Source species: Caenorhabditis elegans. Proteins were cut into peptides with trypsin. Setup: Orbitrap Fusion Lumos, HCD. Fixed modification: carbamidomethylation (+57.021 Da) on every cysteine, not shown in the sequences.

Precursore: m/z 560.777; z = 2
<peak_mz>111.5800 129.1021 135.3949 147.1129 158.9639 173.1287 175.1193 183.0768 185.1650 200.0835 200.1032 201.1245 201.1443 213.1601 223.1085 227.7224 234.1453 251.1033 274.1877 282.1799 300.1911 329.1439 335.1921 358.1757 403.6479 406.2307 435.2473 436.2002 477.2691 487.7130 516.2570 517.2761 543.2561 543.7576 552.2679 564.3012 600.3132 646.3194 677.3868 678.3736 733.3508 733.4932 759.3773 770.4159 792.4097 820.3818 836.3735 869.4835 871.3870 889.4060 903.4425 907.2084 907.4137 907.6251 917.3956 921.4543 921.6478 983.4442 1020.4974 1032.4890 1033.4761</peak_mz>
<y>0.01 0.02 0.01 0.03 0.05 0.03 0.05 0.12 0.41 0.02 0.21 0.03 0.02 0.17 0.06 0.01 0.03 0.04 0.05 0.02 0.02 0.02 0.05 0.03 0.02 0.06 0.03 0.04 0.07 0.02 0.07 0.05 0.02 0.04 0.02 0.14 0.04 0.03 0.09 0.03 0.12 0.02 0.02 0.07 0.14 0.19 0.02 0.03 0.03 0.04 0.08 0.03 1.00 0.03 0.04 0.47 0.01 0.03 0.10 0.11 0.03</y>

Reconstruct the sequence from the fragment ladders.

The precursor has m/z 560.777 and charge 2+, which gives a neutral mass of 1119.539 Da.

y ions read from the C-terminal end; the starting point is water plus a proton (19.018):
y1 147.1129: +128.0951 = K
y2 234.1453: +87.0324 = S
y3 335.1921: +101.0468 = T
y4 406.2307: +71.0386 = A
y5 477.2691: +71.0384 = A
y6 564.3012: +87.0321 = S
y7 677.3868: +113.0856 = L/I
y8 792.4097: +115.0229 = D
y9 921.4543: +129.0446 = E
Final y -> MH+: 199.09 = tentatively A + Q, order unknown

b ions read from the N-terminal end; the starting point is a proton (1.007):
b2 200.1032: +199.0959 = tentatively A + Q, order unknown
b3 329.1439: +129.0407 = E

These steps get as far as {199.0959}EDLSAATSK, leaving the gaps open. L is written for L/I.

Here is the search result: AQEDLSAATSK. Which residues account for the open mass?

The gap of 199.0959 is AQ, calculated 199.096.
Whole peptide: calculated 1119.541 Da, measured 1119.539.

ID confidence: 99%
Peak labels: 147.1129 y1, 234.1453 y2, 335.1921 y3, 406.2307 y4, 477.2691 y5, 564.3012 y6, 677.3868 y7, 792.4097 y8, 921.4543 y9, 200.1032 b2, 329.1439 b3, 129.1021 y1-H2O, 903.4425 y9-H2O, 1032.4890 y10-NH3, 516.2570 y10-H2O^2, 183.0768 b2-NH3, 552.2679 precursor-NH3^2
Looks chimeric with: VLSSSENEVR [z=2] - 175.1193 y1, 213.1601 b2, 274.1877 y2, 300.1911 b3, 517.2761 y4, 646.3194 y5, 733.3508 y6, 820.3818 y7, 907.4137 y8, 1020.4974 y9